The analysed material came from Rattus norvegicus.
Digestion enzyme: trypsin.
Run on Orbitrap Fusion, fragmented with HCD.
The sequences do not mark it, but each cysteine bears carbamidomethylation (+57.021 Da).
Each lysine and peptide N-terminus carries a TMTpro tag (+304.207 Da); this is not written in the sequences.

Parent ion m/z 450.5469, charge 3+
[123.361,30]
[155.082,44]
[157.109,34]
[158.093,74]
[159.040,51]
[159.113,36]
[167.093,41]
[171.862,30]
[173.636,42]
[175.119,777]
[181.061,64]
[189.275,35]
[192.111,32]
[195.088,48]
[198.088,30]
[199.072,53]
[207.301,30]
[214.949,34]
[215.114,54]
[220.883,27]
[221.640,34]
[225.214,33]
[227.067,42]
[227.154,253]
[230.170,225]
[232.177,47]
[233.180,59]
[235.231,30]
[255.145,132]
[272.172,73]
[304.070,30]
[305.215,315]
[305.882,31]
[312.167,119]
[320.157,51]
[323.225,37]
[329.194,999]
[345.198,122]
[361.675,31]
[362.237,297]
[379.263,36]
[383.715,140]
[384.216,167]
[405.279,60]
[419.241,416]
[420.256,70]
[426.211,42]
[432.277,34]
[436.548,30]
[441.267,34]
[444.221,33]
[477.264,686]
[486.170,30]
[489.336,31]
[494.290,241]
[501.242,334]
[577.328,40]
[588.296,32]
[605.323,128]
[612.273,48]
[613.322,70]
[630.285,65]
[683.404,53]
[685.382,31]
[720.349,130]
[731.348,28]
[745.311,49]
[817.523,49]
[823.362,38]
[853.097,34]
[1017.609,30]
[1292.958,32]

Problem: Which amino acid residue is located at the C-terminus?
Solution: Arginine (R).

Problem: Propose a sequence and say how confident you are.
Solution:
#1 GDQDEGDGPR	0.99

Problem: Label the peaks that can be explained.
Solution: 155.082 internal-GP; 157.109 y1-H2O; 158.093 y1-NH3; 175.119 y1; 255.145 y2-NH3; 272.172 y2; 305.215 tag ion; 312.167 y3-NH3; 329.194 y3; 362.237 b1; 426.211 y4-H2O; 444.221 y4; 477.264 b2; 501.242 y5; 577.328 a3; 588.296 b3-NH3; 605.323 b3; 612.273 y6-H2O; 630.285 y6; 720.349 b4; 745.311 y7